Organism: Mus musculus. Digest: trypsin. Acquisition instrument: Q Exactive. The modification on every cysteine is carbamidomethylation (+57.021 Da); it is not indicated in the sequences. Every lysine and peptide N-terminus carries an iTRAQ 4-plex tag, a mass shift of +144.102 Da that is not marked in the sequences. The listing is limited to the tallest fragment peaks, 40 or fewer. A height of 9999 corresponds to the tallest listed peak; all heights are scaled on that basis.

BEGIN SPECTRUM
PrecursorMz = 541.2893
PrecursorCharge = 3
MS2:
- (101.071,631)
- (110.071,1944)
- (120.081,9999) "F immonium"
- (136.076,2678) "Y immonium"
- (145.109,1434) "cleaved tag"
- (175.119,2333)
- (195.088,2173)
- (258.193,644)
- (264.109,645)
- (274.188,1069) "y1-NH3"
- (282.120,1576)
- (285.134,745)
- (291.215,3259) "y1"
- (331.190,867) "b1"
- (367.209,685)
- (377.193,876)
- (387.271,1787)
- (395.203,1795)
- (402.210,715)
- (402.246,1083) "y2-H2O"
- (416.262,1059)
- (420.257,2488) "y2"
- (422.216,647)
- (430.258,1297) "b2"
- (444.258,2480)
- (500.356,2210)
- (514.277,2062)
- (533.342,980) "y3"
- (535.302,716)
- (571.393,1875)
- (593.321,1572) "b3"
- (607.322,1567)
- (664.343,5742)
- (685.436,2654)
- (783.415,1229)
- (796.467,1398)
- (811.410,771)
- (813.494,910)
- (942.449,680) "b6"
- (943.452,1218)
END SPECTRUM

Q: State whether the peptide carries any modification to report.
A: Negative.

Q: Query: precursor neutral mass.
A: 1620.846 Da, calculated as (m/z − 1.00728) × 3.

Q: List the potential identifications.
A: WVYYADFIEK
Confidence: 99%

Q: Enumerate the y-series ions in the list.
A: y1, y2 and y3.

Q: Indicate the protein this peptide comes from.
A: A kinase (PRKA) anchor protein 14 (Akap14, Q3V0I7), residues 436 to 445.